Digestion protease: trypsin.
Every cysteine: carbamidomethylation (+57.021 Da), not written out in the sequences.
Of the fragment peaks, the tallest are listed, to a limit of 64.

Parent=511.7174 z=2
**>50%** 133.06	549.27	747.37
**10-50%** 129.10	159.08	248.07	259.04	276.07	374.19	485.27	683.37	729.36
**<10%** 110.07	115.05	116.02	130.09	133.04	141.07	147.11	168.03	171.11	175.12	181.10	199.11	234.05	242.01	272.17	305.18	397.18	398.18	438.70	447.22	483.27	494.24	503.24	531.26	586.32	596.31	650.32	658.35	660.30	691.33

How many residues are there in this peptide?
The peptide has 9 residues.

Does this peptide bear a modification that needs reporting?
Yes, report oxidation on M6.

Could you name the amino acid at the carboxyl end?
Lysine [K].

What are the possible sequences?
DCPTPM[Oxidation]GTK (0.99)

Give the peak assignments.
129.10 -> y1-H2O; 130.09 -> y1-NH3; 133.04 -> immonium C(cam); 147.11 -> y1; 248.07 -> a2; 276.07 -> b2; 305.18 -> y3; 374.19 -> y7^2+; 485.27 -> y5-CH4SO; 531.26 -> y5-H2O; 549.27 -> y5; 586.32 -> y6-CH4SO; 650.32 -> y6; 683.37 -> y7-CH4SO; 729.36 -> y7-H2O; 747.37 -> y7

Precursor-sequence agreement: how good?
The mass error is -0.6 ppm, as the calculated m/z is 511.7177.

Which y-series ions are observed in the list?
y1, y3, y5, y6 and y7.

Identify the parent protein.
Prostaglandin G/H synthase 1 (Ptgs1, P22437), residues 160 to 168.